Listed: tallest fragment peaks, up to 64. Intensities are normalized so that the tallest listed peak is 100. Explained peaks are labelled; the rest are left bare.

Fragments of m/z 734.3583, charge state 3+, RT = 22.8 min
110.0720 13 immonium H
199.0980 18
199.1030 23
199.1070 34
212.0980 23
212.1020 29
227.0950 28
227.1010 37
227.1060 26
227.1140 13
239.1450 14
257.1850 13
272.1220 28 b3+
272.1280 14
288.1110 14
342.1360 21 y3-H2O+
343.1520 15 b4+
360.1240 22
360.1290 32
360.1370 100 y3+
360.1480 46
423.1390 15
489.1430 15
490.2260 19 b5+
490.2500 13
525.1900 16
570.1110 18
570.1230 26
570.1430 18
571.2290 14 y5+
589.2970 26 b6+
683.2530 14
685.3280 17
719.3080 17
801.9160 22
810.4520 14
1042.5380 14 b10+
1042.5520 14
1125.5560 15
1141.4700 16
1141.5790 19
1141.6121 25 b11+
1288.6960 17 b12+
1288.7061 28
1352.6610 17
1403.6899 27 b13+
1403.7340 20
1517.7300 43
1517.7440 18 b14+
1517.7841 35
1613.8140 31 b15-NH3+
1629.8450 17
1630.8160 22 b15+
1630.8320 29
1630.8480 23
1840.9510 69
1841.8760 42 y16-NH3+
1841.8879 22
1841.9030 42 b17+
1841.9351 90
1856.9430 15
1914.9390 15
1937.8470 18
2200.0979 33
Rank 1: GDVAFVKHSTVFDNLPNPED
How sure: 99%
Close rivals: n/a
Modifications: none
Theoretical neutral mass: 2200.0437 Da
Mass error: +4.3 ppm
Protein: Serotransferrin (TF, Q29443)
Organism: Bos taurus
Order not shown by the fragments: G1-V3, K7-T10, P16-N17, P18-D20

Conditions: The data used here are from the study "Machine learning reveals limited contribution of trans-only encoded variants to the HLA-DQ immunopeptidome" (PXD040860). Sample organism: Homo sapiens. The experiment did not involve protease digestion of the sample. The mass spectrometer used for acquisition was TripleTOF 5600.